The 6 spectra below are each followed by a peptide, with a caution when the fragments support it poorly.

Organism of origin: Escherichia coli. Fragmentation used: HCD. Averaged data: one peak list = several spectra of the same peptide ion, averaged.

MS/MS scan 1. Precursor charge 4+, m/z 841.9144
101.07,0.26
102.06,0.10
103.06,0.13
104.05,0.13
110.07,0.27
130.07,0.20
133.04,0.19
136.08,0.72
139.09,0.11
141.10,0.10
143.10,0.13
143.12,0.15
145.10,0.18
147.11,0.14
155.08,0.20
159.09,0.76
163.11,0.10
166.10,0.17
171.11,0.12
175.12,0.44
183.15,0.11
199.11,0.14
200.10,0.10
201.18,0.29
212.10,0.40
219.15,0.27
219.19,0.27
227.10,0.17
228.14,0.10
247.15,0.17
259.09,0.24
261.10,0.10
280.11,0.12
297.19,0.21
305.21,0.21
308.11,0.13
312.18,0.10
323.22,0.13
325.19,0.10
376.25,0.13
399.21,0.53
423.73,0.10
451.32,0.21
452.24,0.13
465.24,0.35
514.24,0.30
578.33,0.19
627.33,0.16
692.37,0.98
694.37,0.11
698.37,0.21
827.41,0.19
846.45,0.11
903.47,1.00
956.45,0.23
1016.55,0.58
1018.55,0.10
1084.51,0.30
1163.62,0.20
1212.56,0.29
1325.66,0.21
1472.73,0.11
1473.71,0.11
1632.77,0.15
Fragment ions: immonium Q 101.07 | immonium E 102.06 | immonium H 110.07 | immonium C(cam) 133.04 | internal-GI-CO 143.12 | internal-PG 155.08 | internal-GI 171.11 | y(1) 175.12 | internal-AQ 200.10 | internal-NP 212.10 | internal-FV-CO 219.15 | internal-LN 228.14 | internal-FV 247.15 | internal-EE 259.09 | internal-C(+57.02)F-CO 280.11 | intact tag 305.21 | internal-C(+57.02)F 308.11 | y(2) 312.18 | internal-LNP 325.19 | y(3) 399.21 | b(1) 465.24 | y(4) 514.24 | b(2) 578.33 | y(5) 627.33 | b(3) 692.37 | y(6) 698.37 | y(7) 827.41 | b(5) 846.45 | b(6) 903.47 | y(8) 956.45 | b(7) 1016.55 | y(9) 1084.51 | b(8) 1163.62 | y(10) 1212.56 | y(11) 1325.66 | y(12) 1472.73 | y(12) M+1 1473.71 | y(13) 1632.77
Best candidate: (+304.21)-C(+57.02)LNPGGIFVAQN(+0.98)GVC(+57.02)FLQQEEAIDSHR, probability 99%

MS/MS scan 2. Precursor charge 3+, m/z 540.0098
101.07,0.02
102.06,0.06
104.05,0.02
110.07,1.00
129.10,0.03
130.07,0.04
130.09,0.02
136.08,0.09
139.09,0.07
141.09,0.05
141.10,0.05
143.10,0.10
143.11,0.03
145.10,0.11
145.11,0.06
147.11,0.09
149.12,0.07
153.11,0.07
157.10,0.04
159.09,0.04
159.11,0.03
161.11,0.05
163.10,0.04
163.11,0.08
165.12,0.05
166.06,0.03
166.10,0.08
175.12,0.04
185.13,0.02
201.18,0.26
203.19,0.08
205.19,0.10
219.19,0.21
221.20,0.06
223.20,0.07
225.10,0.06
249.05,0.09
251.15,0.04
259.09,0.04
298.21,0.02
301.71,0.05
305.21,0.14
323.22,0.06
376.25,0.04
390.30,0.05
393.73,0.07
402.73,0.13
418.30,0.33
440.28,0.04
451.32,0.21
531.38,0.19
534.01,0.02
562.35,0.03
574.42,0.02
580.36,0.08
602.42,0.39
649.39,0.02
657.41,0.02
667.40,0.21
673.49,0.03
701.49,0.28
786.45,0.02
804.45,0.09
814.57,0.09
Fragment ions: immonium E 102.06 | immonium H 110.07 | internal-IA 185.13 | internal-HS 225.10 | internal-IH 251.15 | intact tag 305.21 | a(1) 390.30 | y(4)-H2O^2+ 393.73 | y(4)^2+ 402.73 | b(1) 418.30 | y(1) 451.32 | b(2) 531.38 | parent-H2O^3+ 534.01 | y(2)-H2O 562.35 | a(3) 574.42 | y(2) 580.36 | b(3) 602.42 | y(3)-H2O 649.39 | y(3) 667.40 | a(4) 673.49 | b(4) 701.49 | y(4)-H2O 786.45 | y(4) 804.45 | b(5) 814.57
Best candidate: (+304.21)-IIAVIHSEK(+304.21), probability 99%

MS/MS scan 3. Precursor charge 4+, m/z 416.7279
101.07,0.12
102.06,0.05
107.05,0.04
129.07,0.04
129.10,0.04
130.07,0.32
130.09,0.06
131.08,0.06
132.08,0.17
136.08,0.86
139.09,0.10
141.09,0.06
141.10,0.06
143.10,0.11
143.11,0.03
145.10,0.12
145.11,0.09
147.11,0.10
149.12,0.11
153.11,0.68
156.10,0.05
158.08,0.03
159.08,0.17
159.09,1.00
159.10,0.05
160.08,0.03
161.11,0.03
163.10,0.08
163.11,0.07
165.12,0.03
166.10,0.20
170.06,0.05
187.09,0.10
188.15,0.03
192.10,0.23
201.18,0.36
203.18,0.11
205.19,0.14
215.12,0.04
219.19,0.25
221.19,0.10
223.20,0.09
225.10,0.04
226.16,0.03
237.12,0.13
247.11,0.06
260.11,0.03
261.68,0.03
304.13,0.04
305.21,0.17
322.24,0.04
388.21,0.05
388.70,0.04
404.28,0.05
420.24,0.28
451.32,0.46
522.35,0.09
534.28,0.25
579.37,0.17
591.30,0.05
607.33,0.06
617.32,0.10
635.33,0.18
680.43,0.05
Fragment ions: internal-GA-CO 101.07 | internal-GA 129.07 | internal-TG-CO 131.08 | immonium Y 136.08 | internal-TG 159.08 | immonium W 159.09 | y(1)^2+ 226.16 | y(2)^2+ 261.68 | intact tag 305.21 | b(1) 420.24 | y(1) 451.32 | y(2) 522.35 | b(2) 534.28 | y(3) 579.37 | a(3) 607.33 | b(3)-H2O 617.32 | b(3) 635.33 | y(4) 680.43
Best candidate: (+304.21)-DNTWYTGAK(+304.21), probability 99%

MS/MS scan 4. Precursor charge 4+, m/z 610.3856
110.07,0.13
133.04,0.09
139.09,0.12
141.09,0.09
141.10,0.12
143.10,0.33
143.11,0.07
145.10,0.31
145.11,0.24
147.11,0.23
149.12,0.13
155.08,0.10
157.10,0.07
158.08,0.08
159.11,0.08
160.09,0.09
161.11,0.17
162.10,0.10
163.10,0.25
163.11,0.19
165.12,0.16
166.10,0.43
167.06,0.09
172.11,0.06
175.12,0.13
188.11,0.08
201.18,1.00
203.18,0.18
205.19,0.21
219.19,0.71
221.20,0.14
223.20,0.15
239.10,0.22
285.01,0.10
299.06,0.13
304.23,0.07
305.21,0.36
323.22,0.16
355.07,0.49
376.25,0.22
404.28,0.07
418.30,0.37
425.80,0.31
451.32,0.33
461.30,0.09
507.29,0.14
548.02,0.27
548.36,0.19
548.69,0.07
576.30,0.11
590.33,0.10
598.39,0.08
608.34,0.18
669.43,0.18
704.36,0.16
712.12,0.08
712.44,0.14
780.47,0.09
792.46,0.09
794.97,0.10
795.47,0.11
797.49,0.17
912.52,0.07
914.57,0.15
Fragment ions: intact tag 305.21 | b(1) 418.30 | b(2)^2+ 425.80 | y(1) 451.32 | b(6)^3+ 548.02 | b(6)^3+ M+1 548.36 | b(6)^3+ M+2 548.69 | y(2) 598.39 | y(3) 669.43 | y(8)^2+ 794.97 | y(8)^2+ M+1 795.47 | y(4) 797.49 | y(5) 912.52
Best candidate: (+304.21)-IK(+304.21)PFK(+304.21)N(+0.98)QAFK(+304.21), probability 99%

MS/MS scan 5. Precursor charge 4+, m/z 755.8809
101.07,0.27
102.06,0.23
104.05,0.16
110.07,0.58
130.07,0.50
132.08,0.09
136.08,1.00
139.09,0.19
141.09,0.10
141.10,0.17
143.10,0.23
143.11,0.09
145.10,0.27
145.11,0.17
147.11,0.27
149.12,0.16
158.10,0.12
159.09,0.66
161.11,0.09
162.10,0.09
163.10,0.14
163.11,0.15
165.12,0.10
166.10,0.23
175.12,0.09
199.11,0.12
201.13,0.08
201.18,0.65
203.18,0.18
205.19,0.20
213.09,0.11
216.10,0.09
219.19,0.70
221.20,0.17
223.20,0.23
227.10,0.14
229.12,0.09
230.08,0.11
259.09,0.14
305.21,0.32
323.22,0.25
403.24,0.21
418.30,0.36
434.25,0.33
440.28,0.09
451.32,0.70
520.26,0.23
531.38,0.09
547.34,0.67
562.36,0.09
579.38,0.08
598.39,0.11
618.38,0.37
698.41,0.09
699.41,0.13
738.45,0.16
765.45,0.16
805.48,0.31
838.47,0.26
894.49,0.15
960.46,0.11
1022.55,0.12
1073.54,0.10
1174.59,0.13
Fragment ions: immonium Q 101.07 | immonium E 102.06 | immonium M 104.05 | immonium Y 136.08 | intact tag 305.21 | y(4)^2+ 403.24 | b(1) 434.25 | y(1) 451.32 | b(2) 547.34 | y(2) 579.38 | b(3) 618.38 | b(4) 765.45 | y(4) 805.48 | b(5) 894.49 | b(6) 1022.55
Best candidate: (+304.21)-ELAFEQMN(+0.98)NAEYIEVEPEQK(+304.21), probability 45%; else (+304.21)-ELAFEQMNN(+0.98)AEYIEVEPEQK(+304.21), probability 45%
The peaks do not settle the modification site.

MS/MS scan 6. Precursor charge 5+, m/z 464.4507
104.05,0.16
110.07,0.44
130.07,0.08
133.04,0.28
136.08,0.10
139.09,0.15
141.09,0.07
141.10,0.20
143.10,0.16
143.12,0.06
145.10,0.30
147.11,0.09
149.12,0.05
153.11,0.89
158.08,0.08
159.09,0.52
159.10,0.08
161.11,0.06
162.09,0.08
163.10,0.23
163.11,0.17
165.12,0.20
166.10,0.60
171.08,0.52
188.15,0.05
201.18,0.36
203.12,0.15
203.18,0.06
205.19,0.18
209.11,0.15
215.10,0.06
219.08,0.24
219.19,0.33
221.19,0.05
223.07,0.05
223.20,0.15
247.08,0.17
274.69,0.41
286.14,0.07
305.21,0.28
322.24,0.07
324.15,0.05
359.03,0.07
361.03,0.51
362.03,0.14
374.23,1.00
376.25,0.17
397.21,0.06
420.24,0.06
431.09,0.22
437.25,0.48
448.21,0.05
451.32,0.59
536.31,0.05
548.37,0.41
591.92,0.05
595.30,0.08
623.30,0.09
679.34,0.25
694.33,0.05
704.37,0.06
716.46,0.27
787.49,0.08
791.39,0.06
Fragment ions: immonium M 104.05 | immonium H 110.07 | immonium C(cam) 133.04 | immonium W 159.09 | y(2)^2+ 274.69 | internal-VAD 286.14 | intact tag 305.21 | a(1) 437.25 | y(1) 451.32 | a(2) 536.31 | y(2) 548.37 | b(3) 679.34 | y(4) 716.46 | y(5) 787.49
Best candidate: (+304.21)-C(+57.02)VN(+0.98)MVADLWHAPAPK(+304.21), probability 90%